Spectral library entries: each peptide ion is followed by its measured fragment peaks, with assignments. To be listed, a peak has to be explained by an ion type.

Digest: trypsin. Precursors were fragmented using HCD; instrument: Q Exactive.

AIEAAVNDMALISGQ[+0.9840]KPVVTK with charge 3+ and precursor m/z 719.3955
• 157.13; 999 <a2>
• 171.11; 98 <internal-AV>
• 173.09; 64 <internal-EA-CO>
• 185.13; 571 <b2>
• 197.13; 70 <internal-PV>
• 201.09; 131 <internal-EA>
• 201.12; 45 <internal-IS>
• 215.14; 63 <y4-NH3^2>
• 230.08; 100 <internal-ND>
• 243.13; 66 <internal-IE>
• 248.16; 186 <y2>
• 254.11; 62 <internal-EAA-H2O>
• 272.12; 189 <internal-EAA>
• 296.20; 45 <internal-PVV>
• 314.17; 226 <b3>
• 316.17; 44 <internal-MAL>
• 318.11; 83 <internal-DMA>
• 329.15; 72 <internal-VND>
• 347.23; 82 <y3>
• 361.12; 108 <internal-NDM>
• 385.21; 124 <b4>
• 400.18; 52 <internal-AVND>
• 432.15; 185 <internal-NDMA>
• 456.25; 64 <b5>
• 543.35; 322 <y5>
• 671.44; 103 <y6>
• 744.41; 47 <y14^2>
• 801.44; 123 <y15^2>
• 850.96; 64 <y16^2>
• 857.51; 149 <y8>
• 944.54; 464 <y9>
• 1057.63; 296 <y10>
• 1170.71; 167 <y11>
• 1241.75; 145 <y12>
• 1372.79; 54 <y13>
Posterior probability: 0.98

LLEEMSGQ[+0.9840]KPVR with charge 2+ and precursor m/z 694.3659
• 102.06; 76 <imm(E)>
• 104.05; 60 <imm(M)>
• 175.12; 245 <y1>
• 197.13; 55 <internal-PV>
• 199.18; 999 <a2>
• 215.14; 69 <internal-LE-CO>
• 219.08; 18 <internal-MS>
• 227.18; 623 <b2>
• 231.10; 55 <internal-EE-CO>
• 241.08; 71 <internal-EE-H2O>
• 243.13; 170 <internal-LE>
• 259.09; 215 <internal-EE>
• 354.21; 50 <y3-NH3>
• 356.22; 160 <b3>
• 371.24; 337 <y3>
• 372.12; 36 <internal-EEM-H2O>
• 372.18; 107 <internal-LEE>
• 386.72; 89 <y7^2>
• 390.13; 47 <internal-EEM>
• 452.24; 81 <y8^2>
• 457.26; 15 <a4>
• 482.31; 17 <y4-NH3>
• 485.26; 117 <b4>
• 499.33; 285 <y4>
• 503.21; 31 <internal-LEEM>
• 507.76; 54 <y9-H2O^2>
• 516.76; 87 <y9^2>
• 572.28; 204 <y10-H2O^2>
• 581.28; 266 <y10^2>
• 628.38; 59 <y5>
• 628.81; 15 <y11-H2O^2>
• 637.82; 217 <y11^2>
• 685.40; 256 <y6>
• 772.43; 614 <y7>
• 885.46; 15 <y8-H2O>
• 903.47; 409 <y8>
• 1014.49; 48 <y9-H2O>
• 1032.52; 400 <y9>
• 1143.55; 67 <y10-H2O>
• 1144.53; 50 <y10-NH3>
• 1161.56; 498 <y10>
• 1274.64; 58 <y11>
Posterior probability: 0.99

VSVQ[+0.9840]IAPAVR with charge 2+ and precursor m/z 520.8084
• 72.08; 999 <imm(V)>
• 86.10; 581 <imm(L/I)>
• 143.12; 19 <internal-AV-CO>
• 159.11; 262 <a2>
• 169.10; 100 <b2-H2O>
• 171.11; 23 <internal-AV>
• 175.12; 127 <y1>
• 187.11; 268 <b2>
• 201.12; 105 <internal-VQ[+0.9840]-CO>
• 215.14; 39 <internal-Q[+0.9840]I-CO>
• 229.12; 144 <internal-VQ[+0.9840]>
• 240.13; 20 <internal-APA>
• 243.13; 23 <internal-Q[+0.9840]I>
• 257.16; 31 <y5^2>
• 268.17; 139 <b3-H2O>
• 286.18; 24 <b3>
• 298.14; 17 <internal-SVQ[+0.9840]-H2O>
• 316.15; 77 <internal-SVQ[+0.9840]>
• 342.20; 21 <internal-VQ[+0.9840]I>
• 387.22; 18 <a4>
• 415.22; 35 <b4>
• 425.25; 53 <y4-NH3>
• 442.28; 224 <y4>
• 513.31; 273 <y5>
• 626.40; 294 <y6>
• 755.44; 268 <y7>
• 854.51; 88 <y8>
• 941.54; 46 <y9>
Posterior probability: 0.99